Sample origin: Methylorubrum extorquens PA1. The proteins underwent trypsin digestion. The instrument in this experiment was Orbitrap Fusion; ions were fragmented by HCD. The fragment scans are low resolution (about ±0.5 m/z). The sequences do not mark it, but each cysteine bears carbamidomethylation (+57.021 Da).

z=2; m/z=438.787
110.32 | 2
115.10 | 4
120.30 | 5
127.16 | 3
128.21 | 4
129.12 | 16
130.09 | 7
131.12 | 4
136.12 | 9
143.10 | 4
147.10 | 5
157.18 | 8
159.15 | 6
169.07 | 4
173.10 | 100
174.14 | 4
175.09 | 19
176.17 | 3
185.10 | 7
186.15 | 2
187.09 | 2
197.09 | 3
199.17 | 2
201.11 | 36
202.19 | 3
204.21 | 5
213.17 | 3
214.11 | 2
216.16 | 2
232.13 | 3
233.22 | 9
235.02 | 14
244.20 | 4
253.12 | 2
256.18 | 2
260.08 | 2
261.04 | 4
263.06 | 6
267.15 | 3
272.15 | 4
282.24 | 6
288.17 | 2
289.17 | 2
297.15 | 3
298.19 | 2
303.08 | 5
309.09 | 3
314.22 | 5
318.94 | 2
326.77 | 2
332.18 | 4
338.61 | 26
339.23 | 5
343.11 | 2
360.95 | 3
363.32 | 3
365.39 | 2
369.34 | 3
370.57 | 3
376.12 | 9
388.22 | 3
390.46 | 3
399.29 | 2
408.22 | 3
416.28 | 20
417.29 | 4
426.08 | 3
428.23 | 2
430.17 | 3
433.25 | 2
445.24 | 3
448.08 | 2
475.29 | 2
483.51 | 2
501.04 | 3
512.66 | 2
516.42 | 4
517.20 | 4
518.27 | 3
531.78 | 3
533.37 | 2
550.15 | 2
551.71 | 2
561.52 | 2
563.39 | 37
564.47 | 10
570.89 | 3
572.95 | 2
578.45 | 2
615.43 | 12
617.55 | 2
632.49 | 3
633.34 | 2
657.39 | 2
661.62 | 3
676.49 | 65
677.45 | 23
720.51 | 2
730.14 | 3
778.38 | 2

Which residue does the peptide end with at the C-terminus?
It is arginine (R).

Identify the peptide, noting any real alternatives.
TVLFIKR, very strong

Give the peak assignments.
a2 173.10, y1 175.09, b2 201.11, b3 314.22, y5^2+ 338.61, y3-17 399.29, y3 416.28, y3 isotope 417.29, y4 563.39, y4 isotope 564.47, y5 676.49, y5 isotope 677.45

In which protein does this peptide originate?
NAD(P) transhydrogenase subunit beta (pntB, A0A1S1P869), residues 423 to 429.

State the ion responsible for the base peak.
The identity of the m/z 173.10 peak is a2: the first 2 residues (TV), charge 1+, minus CO.